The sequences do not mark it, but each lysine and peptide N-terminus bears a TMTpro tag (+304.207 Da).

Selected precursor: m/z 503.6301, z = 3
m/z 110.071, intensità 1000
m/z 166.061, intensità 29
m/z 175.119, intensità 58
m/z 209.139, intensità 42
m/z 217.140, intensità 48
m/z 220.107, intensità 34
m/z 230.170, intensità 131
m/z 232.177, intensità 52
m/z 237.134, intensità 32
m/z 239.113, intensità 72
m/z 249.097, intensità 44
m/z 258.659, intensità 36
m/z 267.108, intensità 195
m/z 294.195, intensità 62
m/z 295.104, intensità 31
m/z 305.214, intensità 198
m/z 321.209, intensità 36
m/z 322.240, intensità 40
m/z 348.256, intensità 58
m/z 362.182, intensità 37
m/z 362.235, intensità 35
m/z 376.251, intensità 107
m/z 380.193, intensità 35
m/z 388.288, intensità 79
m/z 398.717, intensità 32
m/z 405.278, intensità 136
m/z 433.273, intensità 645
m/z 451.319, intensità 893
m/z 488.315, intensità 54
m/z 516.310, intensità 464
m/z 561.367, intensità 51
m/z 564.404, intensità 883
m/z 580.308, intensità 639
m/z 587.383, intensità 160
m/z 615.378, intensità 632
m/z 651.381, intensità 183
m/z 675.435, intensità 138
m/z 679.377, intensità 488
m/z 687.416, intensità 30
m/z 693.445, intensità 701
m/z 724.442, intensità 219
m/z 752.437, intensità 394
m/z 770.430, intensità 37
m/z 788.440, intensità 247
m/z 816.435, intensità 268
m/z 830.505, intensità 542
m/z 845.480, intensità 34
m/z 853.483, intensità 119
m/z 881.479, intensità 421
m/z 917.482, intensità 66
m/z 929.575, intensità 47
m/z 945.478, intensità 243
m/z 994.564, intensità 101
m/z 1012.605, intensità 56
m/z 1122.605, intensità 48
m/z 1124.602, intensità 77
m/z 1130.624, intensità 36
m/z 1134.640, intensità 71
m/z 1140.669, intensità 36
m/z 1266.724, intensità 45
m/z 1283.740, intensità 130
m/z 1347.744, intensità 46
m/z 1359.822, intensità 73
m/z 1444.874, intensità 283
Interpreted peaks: {"Imm-H": 110.071, "y1": 451.319, "y2": 564.404, "y3": 693.445, "b1": 433.273, "b2": 580.308, "b3-CH4SO": 615.378, "y4": 830.505, "b3": 679.377, "b2-CH4SO": 516.310, "b5-CH4SO": 881.479, "b4-CH4SO": 752.437, "b4": 816.435, "a4": 788.440, "b5": 945.478, "whole tag": 305.214, "internal HE": 267.108, "a3": 651.381, "y3-H2O": 675.435, "a1": 405.278, "b6-CH4SO": 994.564, "internal HE-CO": 239.113, "a5": 917.482, "y6-CH4SO": 1012.605, "y5": 929.575, "internal HE-H2O": 249.097, "internal VH-CO": 209.139, "internal HEI-H2O": 362.182, "internal HEI": 380.193, "internal VH": 237.134}
Proposed sequence: QM(ox)VHEIK
Confidence: 0.99
Modifications: oxidation on M2 | Molecular formula: C54[13C]14H115N13[15N]4O18S | Monoisotopic mass: 1507.8678 Da | Mass error: +0.5 ppm | Share of listed intensity explained: 80% | Backbone bonds with an ion: 6 of 6 | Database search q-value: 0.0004 | Precursor neutral mass: 1507.868 Da | Stretches of unproven order: none

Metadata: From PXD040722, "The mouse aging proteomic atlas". This one is from Mus musculus. Experimental condition: strain: C57BL/6J; genotype: wild type; mixed in run: ages 6, 15, 24 and 30 months. Enzyme: trypsin. What were the spectra measured on? Orbitrap Fusion Lumos.